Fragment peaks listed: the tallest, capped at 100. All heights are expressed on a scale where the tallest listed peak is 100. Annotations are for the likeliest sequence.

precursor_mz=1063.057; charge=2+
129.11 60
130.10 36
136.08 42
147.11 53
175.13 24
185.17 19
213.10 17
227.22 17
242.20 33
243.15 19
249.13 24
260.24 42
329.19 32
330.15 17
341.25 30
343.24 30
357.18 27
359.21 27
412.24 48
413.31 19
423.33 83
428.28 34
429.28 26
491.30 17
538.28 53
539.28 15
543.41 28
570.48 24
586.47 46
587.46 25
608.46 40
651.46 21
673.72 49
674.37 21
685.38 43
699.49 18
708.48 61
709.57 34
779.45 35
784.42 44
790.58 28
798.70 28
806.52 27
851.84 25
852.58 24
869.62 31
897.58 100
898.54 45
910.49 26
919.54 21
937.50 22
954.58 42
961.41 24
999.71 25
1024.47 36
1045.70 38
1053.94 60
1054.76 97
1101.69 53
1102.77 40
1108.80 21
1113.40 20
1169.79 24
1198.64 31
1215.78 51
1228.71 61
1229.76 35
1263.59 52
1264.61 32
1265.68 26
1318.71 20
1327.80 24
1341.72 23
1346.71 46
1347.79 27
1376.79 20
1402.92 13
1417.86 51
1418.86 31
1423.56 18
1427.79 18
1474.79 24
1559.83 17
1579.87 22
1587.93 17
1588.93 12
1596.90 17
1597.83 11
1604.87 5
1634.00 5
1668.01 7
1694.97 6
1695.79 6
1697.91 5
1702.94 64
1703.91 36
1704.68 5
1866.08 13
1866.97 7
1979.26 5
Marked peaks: 129.11 y1-H2O, 136.08 imm(Y), 147.11 y1, 242.20 y2-H2O, 260.24 y2, 423.33 y3, 538.28 y4, 539.28 y4 M+1, 570.48 b5, 586.47 y10^2, 608.46 b11^2, 651.46 y5, 685.38 b6, 708.48 y6, 709.57 y6 M+1, 779.45 y7, 784.42 b7, 869.62 a8, 897.58 b8, 898.54 b8 M+1, 910.49 y8, 937.50 b9-NH3, 954.58 b9, 1024.47 y9, 1053.94 p-H2O^2, 1101.69 b10, 1102.77 b10 M+1, 1198.64 b11-NH3, 1215.78 b11, 1228.71 y11, 1229.76 y11 M+1, 1318.71 a12, 1341.72 y12, 1346.71 b12, 1347.79 b12 M+1, 1417.86 b13, 1418.86 b13 M+1, 1474.79 b14, 1587.93 b15, 1588.93 b15 M+1, 1694.97 y15-NH3, 1695.79 y15-NH3 M+1, 1702.94 b16, 1703.91 b16 M+1, 1866.08 b17, 1866.97 b17 M+1, 1979.26 b18
Candidate: VSQVRDVIGFNMAGLDYLK
Confidence: 99%
Modified residues: none
Monoisotopic mass: 2124.1038 Da
Bonds covered: 14 of 18
Protein match: WD repeat-containing protein 3 (WDR3, Q9UNX4)
Species: Homo sapiens
Observed mass: 2124.099 Da
Residues the ladder does not order: V1-R5

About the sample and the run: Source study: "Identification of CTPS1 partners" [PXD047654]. The specimen is from Homo sapiens. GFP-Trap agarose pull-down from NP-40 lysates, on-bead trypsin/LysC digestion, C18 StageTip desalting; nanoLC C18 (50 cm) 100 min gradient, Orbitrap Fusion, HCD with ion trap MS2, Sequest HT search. Experimental condition: strain: HEK293T; material: cells; extract: GFP-Trap immunoprecipitate, on-bead tryptic digest. The protein sample was treated with trypsin for digestion. How were the spectra acquired? On Orbitrap Fusion, using HCD. The fragment scans are low resolution (about ±0.5 m/z).